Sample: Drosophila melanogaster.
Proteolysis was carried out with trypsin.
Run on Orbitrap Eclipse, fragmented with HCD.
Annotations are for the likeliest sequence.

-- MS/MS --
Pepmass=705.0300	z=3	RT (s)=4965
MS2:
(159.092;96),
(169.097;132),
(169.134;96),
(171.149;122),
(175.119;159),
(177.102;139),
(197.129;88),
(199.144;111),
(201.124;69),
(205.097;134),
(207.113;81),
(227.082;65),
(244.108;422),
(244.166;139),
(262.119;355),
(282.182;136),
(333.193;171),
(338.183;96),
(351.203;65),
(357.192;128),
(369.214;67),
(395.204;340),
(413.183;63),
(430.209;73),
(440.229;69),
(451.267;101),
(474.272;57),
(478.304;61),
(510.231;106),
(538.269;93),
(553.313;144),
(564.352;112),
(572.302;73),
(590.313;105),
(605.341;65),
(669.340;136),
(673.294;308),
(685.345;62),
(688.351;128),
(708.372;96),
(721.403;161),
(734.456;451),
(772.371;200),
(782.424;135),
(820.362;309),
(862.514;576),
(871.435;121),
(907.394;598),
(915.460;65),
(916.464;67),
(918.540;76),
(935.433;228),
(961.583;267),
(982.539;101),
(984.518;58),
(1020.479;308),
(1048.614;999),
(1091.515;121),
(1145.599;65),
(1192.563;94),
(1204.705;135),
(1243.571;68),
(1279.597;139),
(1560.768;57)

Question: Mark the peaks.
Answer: y1 +R at 175.119, y2 +Y at 338.183, y3 +G at 395.204, y4 +D at 510.231, y5 +Y at 673.294, y6 +F at 820.362, y7 +S at 907.394, y8 +L at 1020.479, y9 +A at 1091.515, y10 +T at 1192.563, y11 +S at 1279.597, y14 +PAL at 1560.768, b2 +WG at 244.108, b3 +I at 357.192, b5 +PV at 553.313, b7 +PA at 721.403, y14-NH3²⁺ at 772.371, int. PAL at 282.182, int. PALS at 369.214, int. PVPAL at 478.304, immonium W at 159.092

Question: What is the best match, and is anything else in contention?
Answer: WGIPVPALSTALSFYDGYR
ID confidence: 0.99
Not ruled out: none
Likely interfering peptide: GFGVSVQGIIIYR, charge 2, m/z 704.90; its peaks: b2 at 205.097, b3 at 262.119, y3 at 451.267, y4 at 564.352, y6 at 734.456, y7 at 862.514, y8 at 961.583, y9 at 1048.614, y11 at 1204.705